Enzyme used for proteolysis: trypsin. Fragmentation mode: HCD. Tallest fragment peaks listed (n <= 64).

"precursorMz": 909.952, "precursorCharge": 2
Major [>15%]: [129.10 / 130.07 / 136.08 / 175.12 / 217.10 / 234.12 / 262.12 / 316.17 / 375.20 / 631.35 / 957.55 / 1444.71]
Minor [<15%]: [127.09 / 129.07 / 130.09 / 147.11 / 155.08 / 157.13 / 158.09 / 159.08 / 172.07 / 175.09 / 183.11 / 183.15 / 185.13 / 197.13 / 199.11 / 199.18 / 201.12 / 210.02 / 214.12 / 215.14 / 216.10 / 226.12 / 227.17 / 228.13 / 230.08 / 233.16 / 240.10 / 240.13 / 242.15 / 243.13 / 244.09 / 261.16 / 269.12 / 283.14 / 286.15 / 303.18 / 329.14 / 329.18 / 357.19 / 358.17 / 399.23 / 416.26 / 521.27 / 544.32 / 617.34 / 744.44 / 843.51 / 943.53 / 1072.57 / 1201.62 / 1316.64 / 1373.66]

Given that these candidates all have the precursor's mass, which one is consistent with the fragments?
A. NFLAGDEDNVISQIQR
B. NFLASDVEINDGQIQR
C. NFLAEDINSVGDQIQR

Choose A, NFLAGDEDNVISQIQR.

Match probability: 99%
Fragment ions:
internal AG	129.07
internal LA-CO	157.13
y1-NH3	158.09
y1	175.12
internal IS-H2O	183.11
internal LA	185.13
internal IS	201.12
internal NV	214.12
internal SQ	216.10
internal DN	230.08
a2	234.12
internal QI	242.15
internal AGD	244.09
b2	262.12
y2-NH3	286.15
y2	303.18
internal DNV	329.14
internal ISQ	329.18
b3-H2O	357.19
b3-NH3	358.17
b3	375.20
y3-NH3	399.23
y3	416.26
y4	544.32
y5	631.35
y6	744.44
y7	843.51
y8	957.55
y9	1072.57
y10	1201.62
y11	1316.64
y12	1373.66
y13	1444.71